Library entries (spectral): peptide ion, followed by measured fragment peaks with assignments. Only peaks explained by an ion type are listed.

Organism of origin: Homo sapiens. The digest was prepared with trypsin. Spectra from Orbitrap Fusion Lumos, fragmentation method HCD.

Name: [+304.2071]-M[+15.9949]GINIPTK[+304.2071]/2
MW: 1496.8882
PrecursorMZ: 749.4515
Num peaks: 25
305.21 5 intact tag
445.27 2 b2-CH4SO
451.32 11 y1
452.25 5 b1
509.27 3 b2
552.37 2 y2
558.36 5 b3-CH4SO
594.36 3 a3
622.36 4 b3
631.41 1 y3-H2O
649.42 68 y3
672.40 15 b4-CH4SO
717.45 100 precursor-CH4SO^2
736.40 15 b4
740.45 2 precursor-H2O^2
740.94 2 precursor-NH3^2
762.50 8 y4
785.48 25 b5-CH4SO
821.49 6 a5
849.48 18 b5
876.55 7 y5
983.58 2 b7-CH4SO
989.63 1 y6
1046.65 6 y7
1047.59 1 b7
P(correct): 99%

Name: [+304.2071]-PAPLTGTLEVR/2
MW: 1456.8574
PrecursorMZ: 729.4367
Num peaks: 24
158.09 7 y1-NH3
175.12 45 y1
257.16 9 y2-NH3
274.19 84 y2
305.21 46 intact tag
374.27 6 a1
445.31 25 a2
473.30 89 b2
655.45 7 a4
674.38 14 y6
683.44 23 b4
720.43 14 precursor-H2O^2
775.43 17 y7
784.49 18 b5
841.51 7 b6
888.51 6 y8
924.55 12 b7-H2O
942.56 17 b7
968.54 10 y9-NH3
985.57 100 y9
1055.64 9 b8
1056.61 24 y10
1156.68 7 a9
1184.68 45 b9
P(correct): 99%

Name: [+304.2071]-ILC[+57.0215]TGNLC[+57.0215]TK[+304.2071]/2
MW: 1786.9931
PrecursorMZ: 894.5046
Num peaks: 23
305.21 31 intact tag
390.30 43 a1
418.30 100 b1
451.32 38 y1
531.38 36 b2
552.37 22 y2
663.42 6 a3
691.41 20 b3
712.40 35 y3
792.46 19 b4
825.48 25 y4
885.50 5 precursor-H2O^2
885.99 19 precursor-NH3^2
935.53 8 a6
939.53 9 y5
963.53 34 b6
996.55 25 y6
1076.61 33 b7
1097.59 30 y7
1236.64 17 b8
1257.63 37 y8
1337.69 23 b9
1370.71 69 y9
P(correct): 99%

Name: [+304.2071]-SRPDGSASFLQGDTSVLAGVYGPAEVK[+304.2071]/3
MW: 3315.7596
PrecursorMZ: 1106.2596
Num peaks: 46
298.14 10 internal PAE
355.16 6 internal GPAE
380.72 14 b4^2
424.26 13 y5^2
451.32 95 y1
534.31 7 y7^2
548.35 7 b2
550.39 69 y2
605.31 6 b9^2
661.42 6 y3-H2O
661.86 13 b10^2
679.43 31 y3
725.88 26 b11^2
750.47 15 y4
760.43 51 b4
811.91 59 b13^2
847.52 81 y5
853.43 7 b14-H2O^2
853.93 10 b14-NH3^2
862.43 34 b14^2
896.94 54 b15-H2O^2
904.54 98 y6
905.95 78 b15^2
946.48 65 b16-H2O^2
955.48 73 b16^2
1003.02 8 b17-H2O^2
1012.02 44 b17^2
1012.53 84 b17^2 M+1
1047.54 35 b18^2
1048.04 60 b18^2 M+1
1062.55 7 b8
1067.61 100 y7
1076.05 39 b19^2
1076.56 82 b19^2 M+1
1125.59 14 b20^2
1126.09 25 b20^2 M+1
1166.67 16 y8
1209.62 13 b9
1223.70 51 y9
1294.73 38 y10
1322.70 18 b10
1407.81 14 y11
1408.82 15 y11 M+1
1450.76 14 b11
1622.81 14 b13
1909.96 8 b16
P(correct): 99%

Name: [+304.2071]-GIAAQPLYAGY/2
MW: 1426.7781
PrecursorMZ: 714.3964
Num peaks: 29
136.08 13 immonium Y
182.08 7 y1
183.15 20 internal PL-CO
200.10 4 internal AQ
207.11 6 internal YA-CO
211.14 14 internal PL
235.11 5 internal YA
239.10 10 y2
271.14 1 internal AAQ
292.13 2 y3-H2O
305.21 1 intact tag
310.14 2 y3
339.20 2 internal QPL
362.24 3 b1
374.21 9 internal PLY
445.24 3 internal PLYA
447.33 2 a2
473.20 2 y4
475.32 10 b2
546.36 31 b3
589.40 2 a4
617.39 26 b4
683.34 3 y6
717.46 7 a5
745.45 100 b5
842.51 2 b6
927.60 3 a7
938.56 2 b7-NH3
955.59 11 b7
P(correct): 99%

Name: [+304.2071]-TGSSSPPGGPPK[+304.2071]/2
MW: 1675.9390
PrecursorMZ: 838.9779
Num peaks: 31
305.21 10 intact tag
309.16 5 internal PPGG
378.27 3 a1
406.26 13 b1
428.76 3 y6^2
451.32 16 y1
463.28 5 b2
477.29 28 y7^2
522.32 2 a3
548.37 16 y2
550.32 9 b3
609.35 5 a4
619.34 5 b4-H2O
637.35 18 b4
645.43 58 y3
696.38 18 a5
702.45 19 y4
706.37 19 b5-H2O
724.38 57 b5
759.47 12 y5
803.42 4 b6-H2O
829.97 12 precursor-H2O^2
856.52 36 y6
953.57 100 y7
975.50 9 b8
1004.54 4 a9
1032.53 31 b9
1040.60 11 y8
1127.63 6 y9
1129.58 2 b10
1271.69 6 y11
P(correct): 99%